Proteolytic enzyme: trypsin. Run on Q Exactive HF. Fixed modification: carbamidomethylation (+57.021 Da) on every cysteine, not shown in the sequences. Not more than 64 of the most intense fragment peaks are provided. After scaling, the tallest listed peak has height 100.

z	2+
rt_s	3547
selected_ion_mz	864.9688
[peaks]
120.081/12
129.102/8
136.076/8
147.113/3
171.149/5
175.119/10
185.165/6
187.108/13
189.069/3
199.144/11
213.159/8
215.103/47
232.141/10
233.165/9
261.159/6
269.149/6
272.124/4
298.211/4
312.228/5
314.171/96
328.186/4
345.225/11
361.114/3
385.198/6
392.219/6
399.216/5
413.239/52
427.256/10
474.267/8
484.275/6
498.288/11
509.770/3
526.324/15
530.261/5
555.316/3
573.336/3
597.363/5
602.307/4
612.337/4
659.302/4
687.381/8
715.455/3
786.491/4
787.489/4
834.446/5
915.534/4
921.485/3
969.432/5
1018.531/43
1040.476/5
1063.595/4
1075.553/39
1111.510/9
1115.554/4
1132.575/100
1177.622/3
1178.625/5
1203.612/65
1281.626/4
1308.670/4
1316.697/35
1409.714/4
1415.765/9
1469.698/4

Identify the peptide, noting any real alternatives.
DVVVLAGGPAYNVELGR
Confidence: almost certain
Lower-ranked matches: none found

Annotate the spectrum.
{"imm Y": 136.076, "int(VV-CO)": 171.149, "y1": 175.119, "int(VL-CO)": 185.165, "a2": 187.108, "int(VV)": 199.144, "int(VL)": 213.159, "b2": 215.103, "y2": 232.141, "int(VVV)": 298.211, "int(VVL)": 312.228, "b3": 314.171, "y3": 345.225, "b4": 413.239, "y4": 474.267, "y9 2+": 509.770, "b5": 526.324, "y5": 573.336, "b6": 597.363, "y12 2+": 602.307, "y6": 687.381, "y8": 921.485, "y9": 1018.531, "y10": 1075.553, "y11-NH3": 1115.554, "y11": 1132.575, "y12": 1203.612, "y13": 1316.697, "y14": 1415.765}

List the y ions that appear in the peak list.
y1, y2, y3, y4, y5, y6, y8, y9, y10, y11, y12, y13 and y14.

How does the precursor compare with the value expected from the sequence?
By calculation the m/z is 864.9676, which means an error of +1.4 ppm.